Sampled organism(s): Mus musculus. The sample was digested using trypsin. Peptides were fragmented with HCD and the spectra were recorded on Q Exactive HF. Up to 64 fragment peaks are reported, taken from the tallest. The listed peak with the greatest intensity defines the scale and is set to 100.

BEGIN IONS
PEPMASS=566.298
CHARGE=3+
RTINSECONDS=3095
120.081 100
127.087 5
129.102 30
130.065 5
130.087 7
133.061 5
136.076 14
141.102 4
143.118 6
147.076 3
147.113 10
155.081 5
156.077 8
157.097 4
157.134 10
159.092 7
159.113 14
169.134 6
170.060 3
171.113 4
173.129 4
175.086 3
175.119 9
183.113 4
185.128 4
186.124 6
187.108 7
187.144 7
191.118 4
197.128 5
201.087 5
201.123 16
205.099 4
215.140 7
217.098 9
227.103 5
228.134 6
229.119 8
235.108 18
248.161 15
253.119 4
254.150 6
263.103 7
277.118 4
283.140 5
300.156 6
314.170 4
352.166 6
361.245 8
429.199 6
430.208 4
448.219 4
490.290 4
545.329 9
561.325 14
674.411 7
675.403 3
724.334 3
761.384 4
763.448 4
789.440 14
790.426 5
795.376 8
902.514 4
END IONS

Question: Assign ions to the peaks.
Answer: 120.081 [imm(F)] | 129.102 [y1-H2O] | 130.087 [y1-NH3] | 147.113 [y1] | 157.134 [internal AL-CO] | 185.128 [internal AL] | 186.124 [internal GK] | 187.144 [internal LT-CO] | 197.128 [internal LT-H2O] | 201.087 [internal EA] | 201.123 [internal LD-CO] | 215.140 [internal LT] | 229.119 [internal LD] | 235.108 [a2] | 248.161 [y2] | 263.103 [b2] | 277.118 [internal FE] | 300.156 [internal ALD] | 314.170 [internal EAL] | 361.245 [y3] | 429.199 [internal EALD] | 430.208 [b4-H2O] | 448.219 [b4] | 490.290 [y4] | 561.325 [y5] | 674.411 [y6] | 724.334 [b6] | 789.440 [y7] | 795.376 [b7] | 902.514 [y8]

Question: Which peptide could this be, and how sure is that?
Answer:
- FDGKFEALDLAELTK | 0.99

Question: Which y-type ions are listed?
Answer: y1, y2, y3, y4, y5, y6, y7 and y8.

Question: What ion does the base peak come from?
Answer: Peak at m/z 120.081, assigned imm(F): the immonium ion of phenylalanine.

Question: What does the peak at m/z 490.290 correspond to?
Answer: That peak, m/z 490.290, is y4: the last 4 residues (ELTK), charge 1+.

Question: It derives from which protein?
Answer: FUN14 domain-containing protein 2 (Fundc2, Q9D6K8), residues 9 to 23.